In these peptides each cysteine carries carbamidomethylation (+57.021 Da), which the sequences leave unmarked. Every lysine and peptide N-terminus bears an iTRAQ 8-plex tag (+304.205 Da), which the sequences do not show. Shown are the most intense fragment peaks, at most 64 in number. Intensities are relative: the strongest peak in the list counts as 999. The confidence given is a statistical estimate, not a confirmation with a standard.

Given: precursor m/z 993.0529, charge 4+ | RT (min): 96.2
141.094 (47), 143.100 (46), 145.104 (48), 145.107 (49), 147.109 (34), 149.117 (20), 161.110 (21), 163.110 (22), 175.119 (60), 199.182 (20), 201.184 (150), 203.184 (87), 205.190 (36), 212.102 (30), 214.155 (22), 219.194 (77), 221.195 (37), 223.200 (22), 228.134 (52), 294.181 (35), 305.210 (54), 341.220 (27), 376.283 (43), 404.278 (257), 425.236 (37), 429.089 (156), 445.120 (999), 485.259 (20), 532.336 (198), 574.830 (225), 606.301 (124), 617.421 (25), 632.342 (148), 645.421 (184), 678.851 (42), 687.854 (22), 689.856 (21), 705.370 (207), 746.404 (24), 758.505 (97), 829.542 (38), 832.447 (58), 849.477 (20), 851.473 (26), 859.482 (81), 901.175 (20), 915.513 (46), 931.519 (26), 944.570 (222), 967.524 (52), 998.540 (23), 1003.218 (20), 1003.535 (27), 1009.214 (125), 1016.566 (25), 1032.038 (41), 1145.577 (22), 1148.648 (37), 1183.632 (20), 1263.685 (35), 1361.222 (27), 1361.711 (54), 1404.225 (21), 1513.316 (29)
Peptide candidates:
1. VQLLADPTGAFGKETDLLLDDSLVSLFGNRR (almost certain)
Modifications: only the fixed ones | Calculated mass: 3968.1832 Da | Precursor error: -0.2 ppm | Matched intensity: 43% | Bond coverage: 16 of 30 | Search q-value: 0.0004 | Measured neutral mass: 3968.182 Da | Order not fixed by the main ion series: P7-F11, G12-K13, T15-D16, S22-V24, S25-R30
Fragment assignments: b1+ (404.278), y10++ (574.830), b6+ (944.570), b2+ (532.336), b3+ (645.421), y11++ (632.342), y25+++ (1009.214), b4+ (758.505), y15++ (859.482), y1+ (175.119), tag ion (305.210), y17++ (967.524), a1+ (376.283), y18++ (1032.038), b5+ (829.542), y7++ (425.236), y10+ (1148.648), y11+ (1263.685), y25++ (1513.316), y20+++ (851.473), y8-NH3+ (931.519), a3+ (617.421), y13++ (746.404), y12++ (689.856), y4-NH3+ (485.259), y7+ (849.477)

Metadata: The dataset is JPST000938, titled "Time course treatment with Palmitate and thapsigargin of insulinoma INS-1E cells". The origin of the sample is Rattus rattus. The proteins underwent trypsin digestion. Measured on LTQ Orbitrap Velos (HCD).